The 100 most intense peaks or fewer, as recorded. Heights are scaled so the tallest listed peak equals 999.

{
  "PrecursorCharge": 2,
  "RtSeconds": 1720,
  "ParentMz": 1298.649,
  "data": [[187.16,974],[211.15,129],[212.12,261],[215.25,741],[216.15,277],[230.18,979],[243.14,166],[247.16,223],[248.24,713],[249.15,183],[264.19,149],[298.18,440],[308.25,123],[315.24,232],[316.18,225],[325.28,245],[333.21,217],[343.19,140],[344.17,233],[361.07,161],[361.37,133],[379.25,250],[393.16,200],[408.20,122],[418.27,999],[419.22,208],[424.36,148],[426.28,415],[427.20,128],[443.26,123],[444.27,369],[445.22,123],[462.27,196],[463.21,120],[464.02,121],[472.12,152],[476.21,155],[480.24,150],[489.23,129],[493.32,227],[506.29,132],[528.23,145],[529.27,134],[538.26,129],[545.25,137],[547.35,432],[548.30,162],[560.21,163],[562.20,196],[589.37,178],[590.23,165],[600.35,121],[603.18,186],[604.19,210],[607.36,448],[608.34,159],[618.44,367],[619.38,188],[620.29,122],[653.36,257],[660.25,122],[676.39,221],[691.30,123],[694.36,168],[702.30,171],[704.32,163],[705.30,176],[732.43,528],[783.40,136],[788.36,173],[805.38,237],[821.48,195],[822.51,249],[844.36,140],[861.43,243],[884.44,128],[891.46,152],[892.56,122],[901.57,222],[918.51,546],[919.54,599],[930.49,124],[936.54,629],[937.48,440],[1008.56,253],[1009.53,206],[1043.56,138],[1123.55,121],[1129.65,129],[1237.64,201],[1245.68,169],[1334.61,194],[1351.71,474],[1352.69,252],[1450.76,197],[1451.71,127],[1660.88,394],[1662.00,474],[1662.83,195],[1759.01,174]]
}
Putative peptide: TLTQYSKNPLVNNDFENAEGLTK 0.99
PTMs: none
Theoretical neutral mass: 2595.2817 Da
Cleavages seen: 18 of 22
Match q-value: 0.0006
Taxon: Chlamydomonas reinhardtii
Observed mass: 2595.283 Da
Order not fixed by the main ion series: T1-L2, T3-Q4, P9-L10, T22-K23
Fragment annotation: 187.16 [a2], 215.25 [b2], 230.18 [y2-H2O], 248.24 [y2], 298.18 [b3-H2O], 361.37 [y3], 418.27 [y4], 419.22 [y4 M+1], 426.28 [b4-H2O], 444.27 [b4], 445.22 [b4 M+1], 547.35 [y5], 548.30 [y5 M+1], 589.37 [b5-H2O], 600.35 [y6-H2O], 607.36 [b5], 608.34 [b5 M+1], 618.44 [y6], 676.39 [b6-H2O], 694.36 [b6], 732.43 [y7], 805.38 [b7-NH3], 822.51 [b7], 861.43 [y8], 918.51 [b8-H2O], 919.54 [b8-NH3], 936.54 [b8], 937.48 [b8 M+1], 1008.56 [y9], 1009.53 [y9 M+1], 1123.55 [y10], 1129.65 [b10-NH3], 1237.64 [y11], 1245.68 [b11], 1334.61 [y12-NH3], 1351.71 [y12], 1352.69 [y12 M+1], 1450.76 [y13], 1451.71 [y13 M+1], 1660.88 [y15], 1662.00 [y15 M+1]

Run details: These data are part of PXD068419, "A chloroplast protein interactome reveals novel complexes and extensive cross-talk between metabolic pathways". Taxonomy: Chlamydomonas reinhardtii. The sample: material: cells; genotype: expressing Venus-3xFLAG-tagged chloroplast protein; treatment: anti-FLAG affinity purification; medium: TP medium, air bubbling, 150 umol photons m-2 s-1 light; extract: FLAG pull-down eluate, in-gel tryptic digest. The digest was prepared with trypsin. The instrument was Orbitrap Fusion Lumos. Fragments were measured at unit resolution, so match them within 0.5 m/z.